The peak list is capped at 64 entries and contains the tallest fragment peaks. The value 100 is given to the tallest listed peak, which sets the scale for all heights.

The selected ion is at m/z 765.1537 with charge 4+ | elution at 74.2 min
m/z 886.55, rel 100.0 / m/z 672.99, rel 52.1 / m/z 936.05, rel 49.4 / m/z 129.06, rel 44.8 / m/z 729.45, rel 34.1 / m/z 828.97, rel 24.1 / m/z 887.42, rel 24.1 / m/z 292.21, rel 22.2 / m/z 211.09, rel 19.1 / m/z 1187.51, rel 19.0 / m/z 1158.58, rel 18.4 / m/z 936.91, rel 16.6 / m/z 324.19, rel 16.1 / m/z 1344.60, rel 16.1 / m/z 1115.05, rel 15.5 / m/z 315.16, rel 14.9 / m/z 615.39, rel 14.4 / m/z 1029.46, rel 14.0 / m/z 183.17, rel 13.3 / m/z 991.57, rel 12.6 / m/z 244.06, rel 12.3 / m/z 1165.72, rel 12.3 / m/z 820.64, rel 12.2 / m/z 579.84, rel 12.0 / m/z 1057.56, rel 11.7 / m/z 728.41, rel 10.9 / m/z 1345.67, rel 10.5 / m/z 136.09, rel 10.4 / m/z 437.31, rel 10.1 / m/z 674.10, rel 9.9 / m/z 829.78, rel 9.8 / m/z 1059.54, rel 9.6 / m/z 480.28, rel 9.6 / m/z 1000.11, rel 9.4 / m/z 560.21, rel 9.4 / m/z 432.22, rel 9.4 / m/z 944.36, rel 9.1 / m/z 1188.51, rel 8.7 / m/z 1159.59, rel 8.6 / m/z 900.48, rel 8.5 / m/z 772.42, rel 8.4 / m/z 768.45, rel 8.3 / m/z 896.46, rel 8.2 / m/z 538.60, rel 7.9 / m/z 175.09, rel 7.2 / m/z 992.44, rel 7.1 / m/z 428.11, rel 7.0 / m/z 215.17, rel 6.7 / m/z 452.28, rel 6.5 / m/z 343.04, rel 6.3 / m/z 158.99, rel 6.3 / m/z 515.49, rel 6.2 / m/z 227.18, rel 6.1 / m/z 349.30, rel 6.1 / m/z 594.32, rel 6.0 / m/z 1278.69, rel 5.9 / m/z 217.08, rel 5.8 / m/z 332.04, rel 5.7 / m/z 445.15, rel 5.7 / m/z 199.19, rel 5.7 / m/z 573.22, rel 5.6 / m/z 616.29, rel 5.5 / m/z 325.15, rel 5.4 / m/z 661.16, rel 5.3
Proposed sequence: YKPIILTDDQVDQALWEEQVLQKER (near certain)
PTMs: none
Calculated monoisotopic mass: 3056.5819 Da
Precursor mass error: +1.3 ppm
Explained intensity: 62%
Bonds covered: 19 of 24
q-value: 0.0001
Organism: Mus musculus
Annotated peaks: {"immonium Y": 136.09, "immonium W": 158.99, "y_1": 175.09, "y_3^2+": 217.08, "b_2": 292.21, "y_3": 432.22, "y_8^2+": 515.49, "y_4": 560.21, "y_9^2+": 579.84, "b_10^2+": 594.32, "b_5": 615.39, "b_5 isotope": 616.29, "y_10^2+": 672.99, "b_6": 728.41, "y_11^2+": 729.45, "y_6": 772.42, "y_13^2+": 828.97, "y_14^2+": 886.55, "y_7": 900.48, "y_15^2+": 936.05, "b_8": 944.36, "y_16^2+": 1000.11, "y_8": 1029.46, "y_17^2+": 1057.56, "b_9": 1059.54, "y_18^2+": 1115.05, "y_9": 1158.58, "y_19^2+": 1165.72, "b_10": 1187.51, "b_10 isotope": 1188.51, "y_21^2+": 1278.69, "y_10": 1344.60, "y_10 isotope": 1345.67}

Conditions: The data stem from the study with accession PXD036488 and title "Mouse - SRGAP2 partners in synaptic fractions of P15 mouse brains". The biological source of the sample is Mus musculus. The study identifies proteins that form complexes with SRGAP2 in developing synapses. Recorded for this sample: strain: Swiss; material: brain synaptic membrane fraction; time: postnatal day 15; extract: co-immunoprecipitation, on-bead tryptic digest. The protease used was trypsin. Spectra from Orbitrap Fusion, fragmentation method HCD. Fragment tolerance: 0.5 m/z.